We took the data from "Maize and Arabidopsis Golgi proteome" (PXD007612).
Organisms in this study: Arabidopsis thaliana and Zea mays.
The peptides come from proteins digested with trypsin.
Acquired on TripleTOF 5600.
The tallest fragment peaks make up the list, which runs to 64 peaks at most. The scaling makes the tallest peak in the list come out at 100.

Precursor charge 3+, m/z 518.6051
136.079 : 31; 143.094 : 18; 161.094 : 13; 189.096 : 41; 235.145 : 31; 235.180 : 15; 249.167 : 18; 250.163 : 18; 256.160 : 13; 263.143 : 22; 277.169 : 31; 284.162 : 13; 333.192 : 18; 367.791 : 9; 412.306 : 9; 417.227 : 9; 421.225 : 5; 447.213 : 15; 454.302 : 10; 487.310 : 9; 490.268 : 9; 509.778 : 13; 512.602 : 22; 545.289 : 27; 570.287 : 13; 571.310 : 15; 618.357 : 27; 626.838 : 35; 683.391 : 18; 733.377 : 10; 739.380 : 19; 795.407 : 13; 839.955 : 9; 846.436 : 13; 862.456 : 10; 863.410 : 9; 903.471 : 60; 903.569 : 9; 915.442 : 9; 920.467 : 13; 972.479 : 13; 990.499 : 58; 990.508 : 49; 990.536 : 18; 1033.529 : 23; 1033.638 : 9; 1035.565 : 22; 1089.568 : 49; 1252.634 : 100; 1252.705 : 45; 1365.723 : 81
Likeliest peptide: STIYVSGIDREWK [99%]
Modified residues: none
Chemical formula: C70H108N18O22
Precursor mass error: +3.2 ppm
Intensity explained: 45%
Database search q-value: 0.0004
Measured neutral mass: 1552.793 Da
Peak annotations: [(161.09, "a2"), (235.15, "int. YV-CO"), (263.14, "int. YV"), (284.16, "b3-H2O"), (333.19, "y2"), (512.60, "parent-H2O^3"), (545.29, "y9^2"), (846.44, "y6"), (903.47, "y7"), (972.48, "y8-H2O"), (990.50, "y8"), (1089.57, "y9"), (1252.63, "y10"), (1365.72, "y11")]